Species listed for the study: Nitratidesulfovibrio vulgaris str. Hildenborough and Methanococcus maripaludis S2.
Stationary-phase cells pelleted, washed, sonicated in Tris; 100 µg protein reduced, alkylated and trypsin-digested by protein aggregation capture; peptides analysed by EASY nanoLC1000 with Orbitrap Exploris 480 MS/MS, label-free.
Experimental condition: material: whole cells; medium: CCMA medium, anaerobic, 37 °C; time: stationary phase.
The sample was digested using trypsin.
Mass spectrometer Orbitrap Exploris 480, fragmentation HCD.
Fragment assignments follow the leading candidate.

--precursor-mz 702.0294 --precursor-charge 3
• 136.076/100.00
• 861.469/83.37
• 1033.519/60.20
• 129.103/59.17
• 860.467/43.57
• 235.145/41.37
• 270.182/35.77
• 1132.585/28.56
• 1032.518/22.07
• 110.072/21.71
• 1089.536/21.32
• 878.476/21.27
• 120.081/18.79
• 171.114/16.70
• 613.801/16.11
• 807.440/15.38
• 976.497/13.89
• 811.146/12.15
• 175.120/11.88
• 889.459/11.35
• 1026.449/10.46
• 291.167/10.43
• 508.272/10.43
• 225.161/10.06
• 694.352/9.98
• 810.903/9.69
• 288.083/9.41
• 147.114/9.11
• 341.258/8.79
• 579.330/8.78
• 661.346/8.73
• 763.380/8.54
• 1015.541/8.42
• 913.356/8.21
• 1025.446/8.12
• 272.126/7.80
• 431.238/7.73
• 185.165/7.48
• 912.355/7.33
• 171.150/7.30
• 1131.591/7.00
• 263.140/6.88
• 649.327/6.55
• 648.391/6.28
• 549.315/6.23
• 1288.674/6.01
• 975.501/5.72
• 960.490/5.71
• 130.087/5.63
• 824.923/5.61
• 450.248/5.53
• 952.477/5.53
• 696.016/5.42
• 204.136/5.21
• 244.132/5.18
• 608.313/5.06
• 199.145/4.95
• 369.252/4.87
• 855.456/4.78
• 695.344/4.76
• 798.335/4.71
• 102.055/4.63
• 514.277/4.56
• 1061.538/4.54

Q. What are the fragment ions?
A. y1 +R = 175.120 | y5 = 579.330 | y6 +D = 694.352 | y7 +L = 807.440 | y8 +A = 878.476 | y9 +H = 1015.541 | y9++ = 508.272 | y11++ +AE = 608.313 | b6 = 514.277 | b7 +F = 661.346 | b9 +ID = 889.459 | b10 +A = 960.490 | b11 +E = 1089.536 | b12++ +H = 613.801 | b13++ +A = 649.327 | b15++ +LD = 763.380 | y8-H2O = 860.467 | a11 = 1061.538 | p-H2O+++ = 696.016 | int. TAA = 244.132 | imm. E = 102.055 | imm. H = 110.072 | imm. F = 120.081 | imm. Y = 136.076

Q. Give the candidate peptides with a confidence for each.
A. {"RGGTAAFIDAEHALDVAYAR": "confident"}
Another precursor seems to contribute: IGVVGDPDVVAGFR (2+, m/z 700.89): b2 = 171.114 | b3 = 270.182 | b4 = 369.252 | y4 = 450.248 | y5 = 549.315 | y6 = 648.391 | y9 = 975.501 | y10 = 1032.518 | y11 = 1131.591